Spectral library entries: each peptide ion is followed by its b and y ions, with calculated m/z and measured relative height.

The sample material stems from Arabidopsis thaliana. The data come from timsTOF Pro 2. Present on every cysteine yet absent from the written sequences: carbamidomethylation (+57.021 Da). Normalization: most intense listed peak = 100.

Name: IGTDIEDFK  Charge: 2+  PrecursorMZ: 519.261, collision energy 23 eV
294.181[84.2] y2;
409.208[72.4] y3;
538.251[60.5] y4;
651.335[100.0] y5;
766.362[48.7] y6;
867.409[34.9] y7;
924.431[84.2] y8

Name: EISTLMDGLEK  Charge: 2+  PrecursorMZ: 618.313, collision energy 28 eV
446.261[75.3] y4;
561.288[100.0] y5;
675.338[38.4] b6;
692.328[44.2] y6;
805.412[53.6] y7;
906.460[26.1] y8;
993.492[50.7] y9

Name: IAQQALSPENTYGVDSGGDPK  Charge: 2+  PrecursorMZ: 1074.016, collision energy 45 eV
441.246[100.0] b4;
512.283[92.5] b5;
625.367[40.0] b6;
675.294[88.1] y7;
712.399[31.9] b7;
831.384[18.8] y9